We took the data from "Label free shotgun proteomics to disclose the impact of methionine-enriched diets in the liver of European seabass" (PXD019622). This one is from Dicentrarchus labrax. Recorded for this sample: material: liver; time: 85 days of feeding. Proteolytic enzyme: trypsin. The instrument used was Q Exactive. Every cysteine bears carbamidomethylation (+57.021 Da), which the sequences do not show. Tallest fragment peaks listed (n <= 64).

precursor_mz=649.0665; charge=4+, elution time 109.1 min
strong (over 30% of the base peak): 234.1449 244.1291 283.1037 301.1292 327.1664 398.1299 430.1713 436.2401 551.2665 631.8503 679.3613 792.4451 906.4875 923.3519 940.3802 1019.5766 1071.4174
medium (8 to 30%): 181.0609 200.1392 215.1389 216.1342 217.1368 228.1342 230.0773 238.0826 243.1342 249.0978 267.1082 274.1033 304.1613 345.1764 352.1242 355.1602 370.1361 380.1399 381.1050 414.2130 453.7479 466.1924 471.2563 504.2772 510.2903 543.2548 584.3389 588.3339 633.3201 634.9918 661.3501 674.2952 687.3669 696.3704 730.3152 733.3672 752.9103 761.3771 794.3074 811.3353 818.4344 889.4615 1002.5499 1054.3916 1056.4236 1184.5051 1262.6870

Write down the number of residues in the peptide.
Its length is 23 residues.

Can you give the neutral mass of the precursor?
Taking the proton mass 1.00728 off the m/z and then multiplying by 4 gives 2592.237 Da.

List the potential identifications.
EGNDLYHEMIESGVINLKDTTSK [firm, 99%]

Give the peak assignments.
940.3802 → b8-H2O+
906.4875 → y8+
1071.4174 → b9-H2O+
398.1299 → b4-H2O+
679.3613 → y6+
1019.5766 → y9+
631.8503 → y12++
283.1037 → b3-H2O+
551.2665 → y5+
792.4451 → y7+
436.2401 → y4+
430.1713 → YHE internal
327.1664 → KDT-H2O internal
234.1449 → y2+
244.1291 → KD internal
301.1292 → YH internal
267.1082 → HE internal
889.4615 → y8-NH3+
510.2903 → y9++
588.3339 → y11++
811.3353 → b7-H2O+
696.3704 → y13++
687.3669 → y13-H2O++
228.1342 → IN internal
1184.5051 → b10-H2O+
243.1342 → IE internal
1262.6870 → y12+
249.0978 → HE-H2O internal
752.9103 → y14++
215.1389 → IE-CO internal
345.1764 → KDT internal
200.1392 → IN-CO internal
216.1342 → y2-H2O+
414.2130 → LYH internal
274.1033 → ESG internal
661.3501 → y6-H2O+
818.4344 → y15++
543.2548 → LYHE internal
1002.5499 → y9-NH3+
453.7479 → y8++
230.0773 → ND internal
471.2563 → NLKD internal